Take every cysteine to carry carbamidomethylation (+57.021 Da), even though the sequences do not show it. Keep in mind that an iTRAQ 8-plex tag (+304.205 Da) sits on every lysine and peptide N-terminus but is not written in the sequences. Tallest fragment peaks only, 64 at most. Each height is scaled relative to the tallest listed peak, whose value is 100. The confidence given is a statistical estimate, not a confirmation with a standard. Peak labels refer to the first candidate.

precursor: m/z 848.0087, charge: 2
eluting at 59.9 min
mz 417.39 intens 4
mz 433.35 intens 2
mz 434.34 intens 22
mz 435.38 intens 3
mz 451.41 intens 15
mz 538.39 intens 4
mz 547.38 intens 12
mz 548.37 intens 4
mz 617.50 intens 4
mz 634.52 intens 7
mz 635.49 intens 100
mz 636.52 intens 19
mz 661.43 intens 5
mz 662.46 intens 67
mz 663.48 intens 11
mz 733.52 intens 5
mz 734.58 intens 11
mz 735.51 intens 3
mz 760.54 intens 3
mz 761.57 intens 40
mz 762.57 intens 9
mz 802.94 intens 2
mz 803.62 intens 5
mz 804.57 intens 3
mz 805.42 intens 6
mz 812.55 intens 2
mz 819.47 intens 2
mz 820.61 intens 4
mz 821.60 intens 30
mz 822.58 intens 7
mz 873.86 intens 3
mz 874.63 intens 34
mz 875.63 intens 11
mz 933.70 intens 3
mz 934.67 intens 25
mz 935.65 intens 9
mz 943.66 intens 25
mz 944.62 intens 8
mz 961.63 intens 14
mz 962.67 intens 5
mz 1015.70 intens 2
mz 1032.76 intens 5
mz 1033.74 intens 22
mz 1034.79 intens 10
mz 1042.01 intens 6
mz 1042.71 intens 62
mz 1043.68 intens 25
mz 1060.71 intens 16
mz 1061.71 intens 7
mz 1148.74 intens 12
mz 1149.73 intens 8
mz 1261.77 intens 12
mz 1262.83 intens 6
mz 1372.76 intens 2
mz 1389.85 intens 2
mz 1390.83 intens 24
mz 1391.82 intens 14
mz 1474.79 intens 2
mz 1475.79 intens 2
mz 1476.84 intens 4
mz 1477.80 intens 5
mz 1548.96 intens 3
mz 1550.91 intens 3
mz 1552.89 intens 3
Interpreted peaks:
451.41 → y1 +K
538.39 → y2 +S
635.49 → y3 +P
734.58 → y4 +V
821.60 → y5 +S
934.67 → y6 +I
1033.74 → y7 +V
1148.74 → y8 +D
1261.77 → y9 +I
434.34 → b1 +E
547.38 → b2 +I
662.46 → b3 +D
761.57 → b4 +V
874.63 → b5 +I
961.63 → b6 +S
1060.71 → b7 +V
433.35 → y1-H2O
617.50 → y3-H2O
803.62 → y5-H2O
1015.70 → y7-H2O
943.66 → b6-H2O
1042.71 → b7-H2O
634.52 → a3
733.52 → a4
933.70 → a6
1032.76 → a7
435.38 → b1 isotope
548.37 → b2 isotope
636.52 → y3 isotope
663.48 → b3 isotope
735.51 → y4 isotope
762.57 → b4 isotope
822.58 → y5 isotope
875.63 → b5 isotope
935.65 → y6 isotope
962.67 → b6 isotope
1034.79 → y7 isotope
1043.68 → b7-H2O isotope
1061.71 → b7 isotope
1149.73 → y8 isotope
1262.83 → y9 isotope
Sequence: EIDVISVPSK
Probability: 99%
PTMs: only the fixed ones
Molecular formula: C62[13C]14H131N17[15N]2O23
Calculated mass: 1694.0076 Da
Error: -2.8 ppm
Explained intensity: 86%
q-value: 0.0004
Protein match: Kinesin-like protein KIF2C (Kif2c, Q62909)
Position in protein: 223-232
Stretches of unproven order: none

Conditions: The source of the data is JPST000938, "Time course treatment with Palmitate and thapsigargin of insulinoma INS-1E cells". Sample source (organism): Rattus rattus. The proteins were cleaved with trypsin. Data were collected with CID fragmentation on LTQ Orbitrap Velos. Expect fragment mass errors of up to 0.5 m/z.